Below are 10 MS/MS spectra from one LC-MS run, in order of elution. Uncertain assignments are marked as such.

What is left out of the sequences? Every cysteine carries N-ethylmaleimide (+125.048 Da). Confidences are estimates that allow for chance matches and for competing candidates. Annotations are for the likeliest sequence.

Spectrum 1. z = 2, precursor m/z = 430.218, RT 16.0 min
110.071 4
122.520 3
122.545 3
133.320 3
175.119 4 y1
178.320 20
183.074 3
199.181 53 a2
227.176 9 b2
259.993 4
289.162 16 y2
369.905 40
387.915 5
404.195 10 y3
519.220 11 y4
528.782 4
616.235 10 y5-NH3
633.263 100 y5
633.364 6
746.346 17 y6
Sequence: LINDDNR
Confidence in the match: 98%

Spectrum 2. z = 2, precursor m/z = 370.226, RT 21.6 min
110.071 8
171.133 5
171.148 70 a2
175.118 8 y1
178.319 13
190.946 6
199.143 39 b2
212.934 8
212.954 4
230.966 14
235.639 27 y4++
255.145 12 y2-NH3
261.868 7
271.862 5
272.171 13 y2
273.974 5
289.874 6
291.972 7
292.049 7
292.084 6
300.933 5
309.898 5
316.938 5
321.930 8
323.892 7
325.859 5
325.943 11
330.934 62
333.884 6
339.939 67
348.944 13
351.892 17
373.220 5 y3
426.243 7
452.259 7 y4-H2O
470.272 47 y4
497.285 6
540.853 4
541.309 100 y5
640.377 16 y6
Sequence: VVAPTPR
Confidence in the match: 98%

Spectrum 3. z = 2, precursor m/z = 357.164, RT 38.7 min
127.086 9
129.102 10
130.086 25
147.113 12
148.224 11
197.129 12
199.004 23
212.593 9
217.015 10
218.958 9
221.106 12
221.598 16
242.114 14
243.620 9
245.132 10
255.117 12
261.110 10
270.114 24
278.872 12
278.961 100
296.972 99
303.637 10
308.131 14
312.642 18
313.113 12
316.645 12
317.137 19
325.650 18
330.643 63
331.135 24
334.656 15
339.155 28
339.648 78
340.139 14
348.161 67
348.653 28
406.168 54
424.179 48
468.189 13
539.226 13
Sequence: none found

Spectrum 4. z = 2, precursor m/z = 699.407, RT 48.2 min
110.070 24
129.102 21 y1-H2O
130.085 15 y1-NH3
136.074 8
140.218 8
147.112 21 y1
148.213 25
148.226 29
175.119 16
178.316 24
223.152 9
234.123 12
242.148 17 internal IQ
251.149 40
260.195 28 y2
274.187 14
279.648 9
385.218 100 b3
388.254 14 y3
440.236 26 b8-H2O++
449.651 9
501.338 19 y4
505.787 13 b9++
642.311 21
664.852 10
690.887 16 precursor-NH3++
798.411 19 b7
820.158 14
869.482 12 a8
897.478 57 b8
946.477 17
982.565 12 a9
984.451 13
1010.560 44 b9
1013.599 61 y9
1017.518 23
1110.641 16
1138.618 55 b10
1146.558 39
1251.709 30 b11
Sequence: RIDPQSTVIQLK
Confidence in the match: 95%

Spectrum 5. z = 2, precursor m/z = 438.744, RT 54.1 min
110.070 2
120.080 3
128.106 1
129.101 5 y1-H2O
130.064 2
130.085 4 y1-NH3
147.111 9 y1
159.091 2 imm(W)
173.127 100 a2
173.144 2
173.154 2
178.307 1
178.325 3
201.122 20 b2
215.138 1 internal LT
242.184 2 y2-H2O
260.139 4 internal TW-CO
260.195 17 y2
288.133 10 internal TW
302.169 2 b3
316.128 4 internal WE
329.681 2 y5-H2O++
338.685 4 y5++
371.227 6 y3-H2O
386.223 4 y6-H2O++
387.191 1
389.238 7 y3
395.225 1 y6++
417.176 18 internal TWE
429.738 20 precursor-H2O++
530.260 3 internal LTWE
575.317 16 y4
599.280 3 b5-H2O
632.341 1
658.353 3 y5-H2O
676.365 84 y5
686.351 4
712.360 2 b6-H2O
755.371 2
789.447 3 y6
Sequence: SLTWEIK
Confidence in the match: 95%

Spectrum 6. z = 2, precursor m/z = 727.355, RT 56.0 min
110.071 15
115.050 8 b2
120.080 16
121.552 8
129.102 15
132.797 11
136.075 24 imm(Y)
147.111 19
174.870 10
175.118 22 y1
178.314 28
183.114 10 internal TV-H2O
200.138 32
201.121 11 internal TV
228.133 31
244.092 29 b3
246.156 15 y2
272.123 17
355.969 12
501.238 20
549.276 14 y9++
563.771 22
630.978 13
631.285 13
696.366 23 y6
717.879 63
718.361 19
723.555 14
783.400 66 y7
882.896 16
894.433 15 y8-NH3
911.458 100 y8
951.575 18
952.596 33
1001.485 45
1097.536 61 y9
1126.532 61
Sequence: GGELWQSYSTVAR
Confidence in the match: 99%

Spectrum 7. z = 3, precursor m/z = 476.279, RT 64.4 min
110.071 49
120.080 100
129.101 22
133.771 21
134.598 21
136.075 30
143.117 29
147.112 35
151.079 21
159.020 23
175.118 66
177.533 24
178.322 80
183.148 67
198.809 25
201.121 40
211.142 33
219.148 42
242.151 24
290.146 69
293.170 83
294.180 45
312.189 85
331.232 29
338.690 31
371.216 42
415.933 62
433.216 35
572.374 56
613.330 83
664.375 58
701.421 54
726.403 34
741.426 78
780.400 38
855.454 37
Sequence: none found

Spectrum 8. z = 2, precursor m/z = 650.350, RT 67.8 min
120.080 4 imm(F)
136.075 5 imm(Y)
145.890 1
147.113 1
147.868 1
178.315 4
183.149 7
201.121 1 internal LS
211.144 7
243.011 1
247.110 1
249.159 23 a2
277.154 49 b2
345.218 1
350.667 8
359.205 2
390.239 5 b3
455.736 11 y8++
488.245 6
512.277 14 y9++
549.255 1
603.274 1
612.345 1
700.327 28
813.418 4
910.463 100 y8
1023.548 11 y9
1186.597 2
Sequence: LYLSELTAFSR
Confidence in the match: 60%
Other possibilities: anything else (40%)

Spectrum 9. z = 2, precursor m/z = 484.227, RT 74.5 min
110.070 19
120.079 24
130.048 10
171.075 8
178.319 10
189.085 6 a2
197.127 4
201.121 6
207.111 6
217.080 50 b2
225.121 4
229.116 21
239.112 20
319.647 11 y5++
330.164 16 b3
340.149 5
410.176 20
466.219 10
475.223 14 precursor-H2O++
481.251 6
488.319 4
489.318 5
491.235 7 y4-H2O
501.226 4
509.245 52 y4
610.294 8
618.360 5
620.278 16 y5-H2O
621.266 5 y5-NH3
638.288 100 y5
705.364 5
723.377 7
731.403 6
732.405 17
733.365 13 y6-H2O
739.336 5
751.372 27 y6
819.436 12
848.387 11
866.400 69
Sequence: DTLENGYR
Confidence in the match: 45%
Other possibilities: anything else (55%)

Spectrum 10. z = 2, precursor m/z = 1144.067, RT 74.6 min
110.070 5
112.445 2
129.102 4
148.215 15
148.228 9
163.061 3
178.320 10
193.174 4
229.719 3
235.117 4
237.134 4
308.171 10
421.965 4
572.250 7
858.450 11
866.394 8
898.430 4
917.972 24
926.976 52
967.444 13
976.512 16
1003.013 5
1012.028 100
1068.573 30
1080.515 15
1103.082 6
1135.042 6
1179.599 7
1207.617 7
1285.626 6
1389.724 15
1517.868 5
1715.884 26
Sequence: unknown

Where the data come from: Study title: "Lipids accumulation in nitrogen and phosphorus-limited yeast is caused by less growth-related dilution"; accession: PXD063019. The study covers Yarrowia lipolytica and Rhodotorula toruloides. Recorded for this sample: strain: IFO0880; material: cells; method: label-free data-dependent acquisition, Orbitrap Fusion Lumos. Protease for the digest: trypsin. MS2 fragmentation method: HCD.